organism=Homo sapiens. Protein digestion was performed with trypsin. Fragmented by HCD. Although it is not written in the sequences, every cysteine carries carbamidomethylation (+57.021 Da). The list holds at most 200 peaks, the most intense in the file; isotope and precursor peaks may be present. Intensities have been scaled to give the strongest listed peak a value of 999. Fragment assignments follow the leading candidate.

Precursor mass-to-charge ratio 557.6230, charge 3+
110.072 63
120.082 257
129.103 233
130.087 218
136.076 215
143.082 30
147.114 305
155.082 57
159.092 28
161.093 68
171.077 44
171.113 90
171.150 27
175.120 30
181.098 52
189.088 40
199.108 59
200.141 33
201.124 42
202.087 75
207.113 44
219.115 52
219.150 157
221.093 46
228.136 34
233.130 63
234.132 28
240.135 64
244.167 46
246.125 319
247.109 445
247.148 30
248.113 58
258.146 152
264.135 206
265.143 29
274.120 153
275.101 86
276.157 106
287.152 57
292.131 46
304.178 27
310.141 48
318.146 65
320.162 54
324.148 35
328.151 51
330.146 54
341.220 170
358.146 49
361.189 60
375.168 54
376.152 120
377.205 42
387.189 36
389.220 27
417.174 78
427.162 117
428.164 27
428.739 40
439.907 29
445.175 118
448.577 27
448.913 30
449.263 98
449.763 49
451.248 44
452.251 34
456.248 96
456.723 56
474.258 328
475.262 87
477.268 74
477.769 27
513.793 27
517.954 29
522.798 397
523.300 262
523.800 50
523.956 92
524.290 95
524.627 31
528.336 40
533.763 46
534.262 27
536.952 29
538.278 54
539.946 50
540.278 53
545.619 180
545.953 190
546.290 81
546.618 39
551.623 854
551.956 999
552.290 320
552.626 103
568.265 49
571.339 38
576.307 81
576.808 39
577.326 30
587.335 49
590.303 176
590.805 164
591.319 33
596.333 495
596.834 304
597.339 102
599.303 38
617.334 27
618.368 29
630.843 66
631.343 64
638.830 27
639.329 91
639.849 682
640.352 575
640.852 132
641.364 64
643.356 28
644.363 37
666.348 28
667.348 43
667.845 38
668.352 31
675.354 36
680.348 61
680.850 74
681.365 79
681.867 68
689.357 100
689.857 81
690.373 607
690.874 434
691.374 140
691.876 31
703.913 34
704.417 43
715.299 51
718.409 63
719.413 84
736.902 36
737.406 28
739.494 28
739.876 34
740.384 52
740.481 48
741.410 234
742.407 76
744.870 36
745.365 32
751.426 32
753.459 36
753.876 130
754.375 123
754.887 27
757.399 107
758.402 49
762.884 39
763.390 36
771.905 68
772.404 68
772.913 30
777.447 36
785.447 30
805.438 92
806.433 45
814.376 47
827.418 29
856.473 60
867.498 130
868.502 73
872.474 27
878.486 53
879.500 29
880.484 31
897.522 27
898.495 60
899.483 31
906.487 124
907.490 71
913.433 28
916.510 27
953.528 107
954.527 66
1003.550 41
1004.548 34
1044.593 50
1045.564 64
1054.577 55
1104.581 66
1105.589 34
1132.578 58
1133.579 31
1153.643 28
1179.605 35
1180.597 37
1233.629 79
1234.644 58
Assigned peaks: y1 147.114, y2 276.157, y3 377.205, y4 474.258, y6 644.363, y8 897.522, y8++ 449.263, y9 1044.593, y9++ 522.798, y10++ 596.333, y11++ 639.849, y12++ 690.373, y13++ 771.905, b2 292.131, b10++ 599.303, b13++ 762.884, y1-H2O 129.103, y1-NH3 130.087, y2-H2O 258.146, y4-H2O 456.248, y9-H2O++ 513.793, y11-H2O++ 630.843, y12-H2O++ 681.365, b2-H2O 274.120, b2-NH3 275.101, b3-H2O 375.168, b3-NH3 376.152, b7-NH3 913.433, b7-H2O++ 456.723, b9-H2O++ 533.763, b10-H2O 1179.605, b10-H2O++ 590.303, b11-H2O++ 638.830, b11-NH3++ 639.329, b12-H2O++ 689.357, b13-H2O++ 753.876, a2 264.135, precursor-H2O+++ 551.623, PG internal 155.082, TS-CO internal 161.093, TS-H2O internal 171.077, GL internal 171.113, PT-H2O internal 181.098, TS internal 189.088, PT internal 199.108, FR internal 304.178, PTE-H2O internal 310.141, PTE internal 328.151, FFR internal 451.248, SFFR internal 538.278, immonium F 120.082, immonium Y 136.076, y8++ isotope 449.763, y4 isotope 475.262, y9++ isotope 523.300, y9++ 2nd isotope 523.800, b9-H2O++ isotope 534.262, precursor-H2O+++ isotope 551.956, precursor-H2O+++ 2nd isotope 552.290, precursor-H2O+++ 3rd isotope 552.626, b10-H2O++ isotope 590.805, y10++ isotope 596.834, y10++ 2nd isotope 597.339, y11-H2O++ isotope 631.343, y11++ isotope 640.352, y11++ 2nd isotope 640.852, y12-H2O++ isotope 681.867, b12-H2O++ isotope 689.857, y12++ isotope 690.874, y12++ 2nd isotope 691.374, y12++ 3rd isotope 691.876, b13-H2O++ isotope 754.375, b13++ isotope 763.390, y13++ isotope 772.404
Rank 1: QYTSFFRPGLPTEK [fairly high]
Backbone bonds with an ion: 11 of 13
Species: Homo sapiens